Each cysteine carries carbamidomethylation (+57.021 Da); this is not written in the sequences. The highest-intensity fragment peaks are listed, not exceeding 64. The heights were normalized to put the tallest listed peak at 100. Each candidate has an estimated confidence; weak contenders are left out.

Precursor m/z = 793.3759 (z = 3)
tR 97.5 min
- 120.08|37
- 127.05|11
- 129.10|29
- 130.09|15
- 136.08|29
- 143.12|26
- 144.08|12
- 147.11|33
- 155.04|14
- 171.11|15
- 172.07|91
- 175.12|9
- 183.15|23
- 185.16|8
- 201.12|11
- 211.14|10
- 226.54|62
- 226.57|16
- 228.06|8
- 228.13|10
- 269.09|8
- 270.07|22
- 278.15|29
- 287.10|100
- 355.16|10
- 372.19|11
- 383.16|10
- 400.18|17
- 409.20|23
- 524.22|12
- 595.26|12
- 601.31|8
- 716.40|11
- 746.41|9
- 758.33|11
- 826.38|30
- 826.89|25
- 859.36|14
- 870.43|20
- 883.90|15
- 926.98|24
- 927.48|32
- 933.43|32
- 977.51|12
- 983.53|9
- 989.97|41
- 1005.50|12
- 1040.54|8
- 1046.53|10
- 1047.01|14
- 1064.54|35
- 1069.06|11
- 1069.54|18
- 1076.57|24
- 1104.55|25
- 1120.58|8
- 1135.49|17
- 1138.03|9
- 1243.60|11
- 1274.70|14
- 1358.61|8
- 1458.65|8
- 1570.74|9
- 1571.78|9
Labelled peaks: 147.11 y1, 278.15 y2, 409.20 y3, 524.22 y4, 595.26 y5, 758.33 y6, 859.36 y7, 1135.49 y9, 826.38 y13++, 883.90 y14++, 933.43 y15++, 989.97 y16++, 1046.53 y17++, 172.07 b2, 287.10 b3, 400.18 b4, 129.10 y1-H2O, 130.09 y1-NH3, 155.04 b2-NH3, 269.09 b3-H2O, 270.07 b3-NH3, 383.16 b4-NH3, 144.08 a2, 372.19 a4, 120.08 immonium F, 136.08 immonium Y
Top hit: NGDILVDNRFVFETYADMMK, very high
Mods: none
Elemental formula: C105H160N26O33S2
Precursor error: -1.0 ppm
Explained intensity: 53%
Source protein: EF-hand domain-containing protein (Ferpe_1780, H9UE90)
Organism: Fervidobacterium pennivorans
Precursor neutral mass: 2377.106 Da

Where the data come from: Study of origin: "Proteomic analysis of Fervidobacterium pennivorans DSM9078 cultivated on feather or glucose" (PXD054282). The sample originates from Fervidobacterium pennivorans DSM 9078. Sample conditions: strain: DSM 9078; genome: CP003260. Protein digestion was performed with trypsin. Instrument | Orbitrap Exploris 480.